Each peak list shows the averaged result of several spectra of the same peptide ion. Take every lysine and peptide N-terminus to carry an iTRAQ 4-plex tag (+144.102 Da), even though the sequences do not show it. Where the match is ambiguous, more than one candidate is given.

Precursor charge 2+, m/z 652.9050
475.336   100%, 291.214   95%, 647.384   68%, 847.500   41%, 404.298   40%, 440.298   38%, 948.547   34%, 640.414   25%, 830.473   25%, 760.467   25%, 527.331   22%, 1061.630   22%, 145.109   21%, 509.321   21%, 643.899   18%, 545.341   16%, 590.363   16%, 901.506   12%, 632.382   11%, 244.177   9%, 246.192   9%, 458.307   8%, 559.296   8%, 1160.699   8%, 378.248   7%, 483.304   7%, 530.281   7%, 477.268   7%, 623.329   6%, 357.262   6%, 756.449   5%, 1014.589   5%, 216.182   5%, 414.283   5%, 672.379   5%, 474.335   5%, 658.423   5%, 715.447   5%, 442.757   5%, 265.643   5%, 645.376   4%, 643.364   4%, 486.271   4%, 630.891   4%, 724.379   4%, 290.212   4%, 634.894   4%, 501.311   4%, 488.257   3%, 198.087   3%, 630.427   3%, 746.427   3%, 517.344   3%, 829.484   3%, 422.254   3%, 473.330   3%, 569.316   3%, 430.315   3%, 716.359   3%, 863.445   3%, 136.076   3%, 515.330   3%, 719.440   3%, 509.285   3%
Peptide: VLTSLGDAIK
Posterior probability: 0.99
Modifications: only the fixed ones
Molecular formula: C53[13C]6H105N13[15N]2O17
Calculated mass: 1303.7955 Da
Bonds covered: 9 of 9
Order not shown by the fragments: none
Labelled peaks:
- whole tag, 145.109
- a1, 216.182
- b1, 244.177
- y1, 291.214
- b2, 357.262
- y2, 404.298
- a3, 430.315
- b3-H2O, 440.298
- b3, 458.307
- y3, 475.336
- a4, 517.344
- b4-H2O, 527.331
- b4, 545.341
- y4, 590.363
- a5, 630.427
- b5-H2O, 640.414
- p-H2O++, 643.899
- y5, 647.384
- b5, 658.423
- b6, 715.447
- y6, 760.467
- y7-H2O, 829.484
- b7, 830.473
- y7, 847.500
- b8, 901.506
- y8, 948.547
- b9, 1014.589
- y9, 1061.630

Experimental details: The sample material stems from Plasmodium falciparum. Fragmentation technique: HCD.